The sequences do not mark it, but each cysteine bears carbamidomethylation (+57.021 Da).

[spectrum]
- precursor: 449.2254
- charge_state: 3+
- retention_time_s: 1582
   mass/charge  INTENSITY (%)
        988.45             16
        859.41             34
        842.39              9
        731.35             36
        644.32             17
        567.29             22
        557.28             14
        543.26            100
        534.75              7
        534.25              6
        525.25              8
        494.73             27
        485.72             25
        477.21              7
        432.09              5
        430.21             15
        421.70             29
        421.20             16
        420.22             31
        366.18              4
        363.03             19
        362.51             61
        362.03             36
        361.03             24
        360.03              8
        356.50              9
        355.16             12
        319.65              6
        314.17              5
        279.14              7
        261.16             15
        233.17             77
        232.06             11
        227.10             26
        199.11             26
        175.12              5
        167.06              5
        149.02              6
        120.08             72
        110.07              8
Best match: FLPEQSSHGTSR (0.99)
Molecular formula: C57H88N18O20 | Mass error: +9.0 ppm | Explained intensity: 80% | Bonds covered: 8 of 11 | Source protein: Glutamate receptor ionotropic, delta-1 (GRID1, Q9ULK0) | Species: Homo sapiens | Neutral mass: 1344.654 Da | Order taken from the database: F1-L2, G9-S11
Peak annotations: 543.26 (y10++) | 233.17 (a2) | 120.08 (Imm-F) | 362.51 (y10+++) | 731.35 (y7) | 859.41 (y8) | 420.22 (y4) | 421.70 (y8-NH3++) | 494.73 (y9++) | 199.11 (int PE-CO) | 227.10 (int PE) | 485.72 (y9-H2O++) | 644.32 (y6) | 988.45 (y9) | 421.20 (y8-H2O++) | 430.21 (y8++) | 261.16 (b2) | 557.28 (y5) | 355.16 (int PEQ) | 842.39 (y8-NH3) | 110.07 (Imm-H) | 534.75 (y10-NH3++) | 279.14 (y5++) | 534.25 (y10-H2O++) | 175.12 (y1) | 366.18 (y7++)

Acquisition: Source species: Homo sapiens. The data were collected using HCD fragmentation.